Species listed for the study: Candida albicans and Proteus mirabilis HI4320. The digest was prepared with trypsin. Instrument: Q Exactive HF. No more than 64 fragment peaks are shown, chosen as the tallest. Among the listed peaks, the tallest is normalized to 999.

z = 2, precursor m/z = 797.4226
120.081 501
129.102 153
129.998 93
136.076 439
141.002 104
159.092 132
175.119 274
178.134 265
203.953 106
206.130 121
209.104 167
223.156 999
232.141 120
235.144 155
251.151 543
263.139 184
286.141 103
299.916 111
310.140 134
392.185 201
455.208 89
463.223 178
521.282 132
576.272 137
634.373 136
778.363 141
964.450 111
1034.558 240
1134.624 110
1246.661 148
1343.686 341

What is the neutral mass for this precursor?
Computed: 1592.831 Da. Method: (m/z − 1.00728) × 2.

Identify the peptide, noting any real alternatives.
1. HLPPDTGIEIAFAGR: 0.99

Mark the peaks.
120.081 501 imm. F
129.102 153 none
129.998 93 none
136.076 439 none
141.002 104 none
159.092 132 none
175.119 274 y(1)
178.134 265 none
203.953 106 none
206.130 121 none
209.104 167 none
223.156 999 a(2)
232.141 120 y(2)
235.144 155 none
251.151 543 b(2)
263.139 184 none
286.141 103 none
299.916 111 none
310.140 134 int. PPD
392.185 201 none
455.208 89 none
463.223 178 none
521.282 132 y(5)
576.272 137 none
634.373 136 y(6)
778.363 141 none
964.450 111 none
1034.558 240 y(10)
1134.624 110 none
1246.661 148 y(12)
1343.686 341 y(13)

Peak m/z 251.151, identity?
m/z 251.151 is b(2): the first 2 residues (HL), charge 1+.